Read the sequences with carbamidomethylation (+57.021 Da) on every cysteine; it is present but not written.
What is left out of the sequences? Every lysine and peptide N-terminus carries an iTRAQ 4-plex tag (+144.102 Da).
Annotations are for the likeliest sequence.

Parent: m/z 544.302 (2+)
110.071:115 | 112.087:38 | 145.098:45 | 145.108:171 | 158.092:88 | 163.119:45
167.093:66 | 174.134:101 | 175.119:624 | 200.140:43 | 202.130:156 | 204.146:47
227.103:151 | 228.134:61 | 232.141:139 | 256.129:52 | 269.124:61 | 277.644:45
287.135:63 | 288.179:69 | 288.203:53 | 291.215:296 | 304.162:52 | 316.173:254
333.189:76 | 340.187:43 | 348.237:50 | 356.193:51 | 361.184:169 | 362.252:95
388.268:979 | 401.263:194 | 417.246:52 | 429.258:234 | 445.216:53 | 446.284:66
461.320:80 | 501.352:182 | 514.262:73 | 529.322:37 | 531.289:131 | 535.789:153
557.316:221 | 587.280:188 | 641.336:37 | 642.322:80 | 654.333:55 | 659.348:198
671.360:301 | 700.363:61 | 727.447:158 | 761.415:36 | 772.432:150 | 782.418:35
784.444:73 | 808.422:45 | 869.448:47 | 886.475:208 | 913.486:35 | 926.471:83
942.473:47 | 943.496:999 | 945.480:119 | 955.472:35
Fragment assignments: [(175.119, "y1 +R"), (304.162, "y2 +E"), (417.246, "y3 +L"), (531.289, "y4 +N"), (659.348, "y5 +Q"), (772.432, "y6 +L"), (886.475, "y7 +N"), (202.130, "b1 +G"), (316.173, "b2 +N"), (429.258, "b3 +L"), (557.316, "b4 +Q"), (671.360, "b5 +N"), (784.444, "b6 +L"), (913.486, "b7 +E"), (158.092, "y1-NH3"), (287.135, "y2-NH3"), (514.262, "y4-NH3"), (641.336, "y5-H2O"), (642.322, "y5-NH3"), (869.448, "y7-NH3"), (654.333, "b5-NH3"), (174.134, "a1"), (288.179, "a2"), (401.263, "a3"), (529.322, "a4"), (535.789, "precursor-NH3^2"), (200.140, "internal NL-CO"), (228.134, "internal NL"), (356.193, "internal NLQ"), (112.087, "R-NH3 immonium"), (145.108, "cleaved tag")]
Candidate peptides: {"GNLQNLER": "99%"}
Molecular formula: C42[13C]3H78N15[15N]O15 | Theoretical neutral mass: 1086.5904 Da | Explained intensity: 46% | Cleavages seen: 7 of 7 | Protein: V-type proton ATPase subunit C 1 (Atp6v1c1, Q9Z1G3)

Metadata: The material is from Mus musculus. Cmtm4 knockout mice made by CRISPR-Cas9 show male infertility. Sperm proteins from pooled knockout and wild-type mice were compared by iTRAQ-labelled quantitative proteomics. Recorded for this sample: material: sperm; itraq mix: Cmtm4 knockout and wild type. Digestion protease: trypsin. Analysis was carried out on Q Exactive.